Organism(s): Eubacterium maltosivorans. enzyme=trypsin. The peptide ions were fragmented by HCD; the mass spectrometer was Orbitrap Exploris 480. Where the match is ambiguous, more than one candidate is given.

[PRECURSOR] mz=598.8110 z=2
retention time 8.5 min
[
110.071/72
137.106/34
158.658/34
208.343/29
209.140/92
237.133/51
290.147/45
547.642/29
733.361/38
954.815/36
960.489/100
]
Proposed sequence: HVLNEDRWK
Probability correct: 0.90
Calculated monoisotopic mass: 1195.6098 Da | Error: -2.0 ppm | Explained intensity: 63% | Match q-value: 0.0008 | Protein match: 3-dehydroquinate dehydratase (aroD, A0A4P9CAX8) | Location: 79-87 | Species: Eubacterium maltosivorans | Measured neutral mass: 1195.607 Da | Order taken from the database: H1-V2, L3-N4, E5-K9
Ions assigned: y5 at 733.361; y7 at 960.489; b2 at 237.133; a2 at 209.140; H immonium at 110.071